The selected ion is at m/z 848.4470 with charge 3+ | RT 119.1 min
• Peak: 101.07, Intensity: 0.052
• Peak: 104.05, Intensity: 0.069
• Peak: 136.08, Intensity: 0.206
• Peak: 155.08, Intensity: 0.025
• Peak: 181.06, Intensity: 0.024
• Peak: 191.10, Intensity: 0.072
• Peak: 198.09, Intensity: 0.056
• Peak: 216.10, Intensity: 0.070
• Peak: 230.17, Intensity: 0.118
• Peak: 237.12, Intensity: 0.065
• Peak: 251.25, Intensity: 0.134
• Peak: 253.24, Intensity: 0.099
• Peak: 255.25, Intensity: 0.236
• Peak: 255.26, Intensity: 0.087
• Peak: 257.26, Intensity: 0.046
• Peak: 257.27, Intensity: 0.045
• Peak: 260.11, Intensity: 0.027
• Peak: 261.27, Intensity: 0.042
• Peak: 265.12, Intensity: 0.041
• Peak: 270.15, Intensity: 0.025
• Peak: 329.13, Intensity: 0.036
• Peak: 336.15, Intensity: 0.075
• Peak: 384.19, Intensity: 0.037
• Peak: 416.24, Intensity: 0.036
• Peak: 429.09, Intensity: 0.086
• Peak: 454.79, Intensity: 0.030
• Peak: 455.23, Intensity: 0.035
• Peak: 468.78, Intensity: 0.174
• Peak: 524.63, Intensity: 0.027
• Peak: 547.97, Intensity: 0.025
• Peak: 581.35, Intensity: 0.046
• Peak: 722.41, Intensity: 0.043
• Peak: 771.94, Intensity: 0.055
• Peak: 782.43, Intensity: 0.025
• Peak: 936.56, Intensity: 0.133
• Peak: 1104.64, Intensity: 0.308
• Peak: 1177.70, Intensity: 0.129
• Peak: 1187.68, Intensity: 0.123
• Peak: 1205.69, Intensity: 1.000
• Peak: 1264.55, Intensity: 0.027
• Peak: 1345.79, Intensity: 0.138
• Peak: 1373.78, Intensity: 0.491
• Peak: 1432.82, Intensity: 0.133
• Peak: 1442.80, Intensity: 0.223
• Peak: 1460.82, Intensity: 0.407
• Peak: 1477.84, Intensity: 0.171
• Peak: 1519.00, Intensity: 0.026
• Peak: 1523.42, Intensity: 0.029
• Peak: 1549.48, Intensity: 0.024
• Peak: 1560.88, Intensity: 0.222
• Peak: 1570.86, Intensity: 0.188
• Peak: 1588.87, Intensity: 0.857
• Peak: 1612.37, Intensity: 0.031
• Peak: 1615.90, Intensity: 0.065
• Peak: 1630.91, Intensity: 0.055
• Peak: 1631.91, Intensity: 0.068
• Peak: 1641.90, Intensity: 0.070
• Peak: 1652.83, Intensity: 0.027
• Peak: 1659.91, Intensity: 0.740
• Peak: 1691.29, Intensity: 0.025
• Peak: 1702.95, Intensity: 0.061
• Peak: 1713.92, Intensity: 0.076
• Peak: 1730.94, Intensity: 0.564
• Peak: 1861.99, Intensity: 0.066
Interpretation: (tmt)-GEYK(tmt)PATPASQAAMQSLYTA 0.99
Chemical formula: C107[13C]8H181N25[15N]2O35S
Calculated monoisotopic mass: 2542.3143 Da
Explained intensity: 82%
Bond coverage: 11 of 19
Stretches of unproven order: G1-E2, Y3-K4, P5-A6, P8-A9, Q15-Y18, T19-A20
Fragment ions: y2 = 191.10 | b2 = 416.24 | b4 = 936.56 | b4(2+) = 468.78 | b6 = 1104.64 | b7 = 1205.69 | b9 = 1373.78 | b10 = 1460.82 | b11 = 1588.87 | b12 = 1659.91 | b13 = 1730.94 | b14 = 1861.99 | y3-H2O = 336.15 | b7-H2O = 1187.68 | b10-H2O = 1442.80 | b11-H2O = 1570.86 | b12-H2O = 1641.90 | b13-NH3 = 1713.92 | a7 = 1177.70 | a9 = 1345.79 | a10 = 1432.82 | a11 = 1560.88 | a12 = 1631.91 | a13 = 1702.95 | int. SQ-H2O = 198.09 | int. SQ = 216.10 | int. YT-CO = 237.12 | int. MQ = 260.11 | int. YT = 265.12 | int. PAT = 270.15 | int. PASQ = 384.19 | int. PASQA = 455.23 | immonium Q = 101.07 | immonium M = 104.05 | immonium Y = 136.08 | cleaved tag = 230.17

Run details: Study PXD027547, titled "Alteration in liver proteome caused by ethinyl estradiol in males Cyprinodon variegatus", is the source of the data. The sample was sourced from Cyprinodon variegatus. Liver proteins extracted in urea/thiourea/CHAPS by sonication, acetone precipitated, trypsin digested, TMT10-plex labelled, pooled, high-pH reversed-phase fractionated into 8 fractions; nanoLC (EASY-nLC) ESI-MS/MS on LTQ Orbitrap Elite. Sample conditions: run type: fraction series; material: liver; sex: male; TMT mix: 5 ethinyl estradiol 100 ng/L pools and 5 solvent control (DMSO) pools; time: 7 days exposure. Peptides were produced with trypsin as the protease. Run on LTQ Orbitrap Elite.